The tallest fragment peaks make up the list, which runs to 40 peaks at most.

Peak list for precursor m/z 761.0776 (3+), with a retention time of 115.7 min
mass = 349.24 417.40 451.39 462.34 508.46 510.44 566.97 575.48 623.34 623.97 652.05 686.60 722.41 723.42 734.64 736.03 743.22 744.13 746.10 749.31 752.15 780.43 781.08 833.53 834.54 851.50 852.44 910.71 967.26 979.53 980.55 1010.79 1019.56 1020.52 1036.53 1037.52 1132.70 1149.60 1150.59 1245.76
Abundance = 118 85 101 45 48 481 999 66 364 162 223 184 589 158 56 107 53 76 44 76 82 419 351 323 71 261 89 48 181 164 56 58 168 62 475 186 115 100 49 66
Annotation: 722.41 is y6, 1036.53 is y9, 780.43 is b12++, 623.34 is b9++, 833.53 is b6, 851.50 is y7, 652.05 is b10++, 1037.52 is y9 iso1, 967.26 is b15++, 1019.56 is b7, 979.53 is y8, 723.42 is y6 iso1, 349.24 is y3, 1132.70 is b8, 1149.60 is y10, 852.44 is y7 iso1, 417.40 is b6++ or y7-H2O++, 834.54 is b6 iso1, 575.48 is y10++, 1245.76 is b9, 1020.52 is b7 iso1, 1010.79 is b16++, 980.55 is y8 iso1, 1150.59 is y10 iso1, 910.71 is b14++, 462.34 is y4
Peptide: [TMTpro]-ASVAEAWLLGQEPYLSSR (0.99)
Modifications: a TMTpro tag on the N-terminus
Monoisotopic mass: 2280.2075 Da
Explained intensity: 62%
Bond coverage: 10 of 17
Measured neutral mass: 2280.211 Da

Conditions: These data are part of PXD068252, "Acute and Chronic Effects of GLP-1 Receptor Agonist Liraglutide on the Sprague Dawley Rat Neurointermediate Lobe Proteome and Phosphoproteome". Biological source: Rattus norvegicus. enzyme=trypsin. The instrument in this experiment was Orbitrap Fusion Lumos; ions were fragmented by CID. Low-resolution MS/MS; allow 0.5 m/z on fragment masses.